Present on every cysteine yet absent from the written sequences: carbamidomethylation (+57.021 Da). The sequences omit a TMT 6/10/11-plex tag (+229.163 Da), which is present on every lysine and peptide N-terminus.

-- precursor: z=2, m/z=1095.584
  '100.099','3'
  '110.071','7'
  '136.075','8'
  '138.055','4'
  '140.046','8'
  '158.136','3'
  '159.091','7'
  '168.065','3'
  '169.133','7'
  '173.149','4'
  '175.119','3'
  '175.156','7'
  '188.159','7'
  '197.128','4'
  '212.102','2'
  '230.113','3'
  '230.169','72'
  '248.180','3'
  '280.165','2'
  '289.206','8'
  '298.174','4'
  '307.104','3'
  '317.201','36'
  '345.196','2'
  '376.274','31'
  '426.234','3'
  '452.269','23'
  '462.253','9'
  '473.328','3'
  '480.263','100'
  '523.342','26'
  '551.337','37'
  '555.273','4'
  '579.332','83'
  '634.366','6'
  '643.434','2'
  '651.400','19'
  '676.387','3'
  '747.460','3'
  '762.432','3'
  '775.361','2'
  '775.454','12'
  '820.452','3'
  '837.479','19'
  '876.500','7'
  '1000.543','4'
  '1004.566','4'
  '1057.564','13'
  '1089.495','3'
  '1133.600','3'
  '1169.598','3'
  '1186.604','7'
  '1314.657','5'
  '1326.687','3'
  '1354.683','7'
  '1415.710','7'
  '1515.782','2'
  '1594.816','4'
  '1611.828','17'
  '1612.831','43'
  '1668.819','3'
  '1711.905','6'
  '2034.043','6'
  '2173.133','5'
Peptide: SYVPVTQEGYWQFK [almost certain]
Modifications: only the fixed ones; Elemental formula: C99[13C]8H154N20[15N]2O27; Monoisotopic mass: 2189.1563 Da; Matched intensity: 79%; Protein's organism: Nematostella vectensis; Observed mass: 2189.153 Da; Peptide ends: one end was not made by the enzyme; Order not shown by the fragments: none
Assigned peaks:
m/z 136.075: immonium Y
m/z 159.091: immonium W
m/z 169.133: internal-VP-CO
m/z 197.128: internal-VP
m/z 212.102: internal-TQ-H2O
m/z 230.113: internal-TQ
m/z 230.169: whole tag
m/z 280.165: internal-PVT-H2O
m/z 289.206: a1+
m/z 298.174: internal-PVT
m/z 317.201: b1+
m/z 376.274: y1+
m/z 426.234: internal-PVTQ
m/z 452.269: a2+
m/z 462.253: b2-H2O+
m/z 480.263: b2+
m/z 523.342: y2+
m/z 551.337: a3+
m/z 555.273: internal-PVTQE
m/z 579.332: b3+
m/z 651.400: y3+
m/z 676.387: b4+
m/z 747.460: a5+
m/z 775.454: b5+
m/z 820.452: y4-NH3+
m/z 837.479: y4+
m/z 876.500: b6+
m/z 1000.543: y5+
m/z 1004.566: b7+
m/z 1057.564: y6+
m/z 1133.600: b8+
m/z 1186.604: y7+
m/z 1314.657: y8+
m/z 1415.710: y9+
m/z 1594.816: y11-NH3+
m/z 1611.828: y11+

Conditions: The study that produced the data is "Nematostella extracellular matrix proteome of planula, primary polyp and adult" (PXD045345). The material is from Nematostella vectensis. Sample conditions: material: decellularized mesoglea (extracellular matrix). The digesting enzyme was trypsin. Instrument: Q Exactive.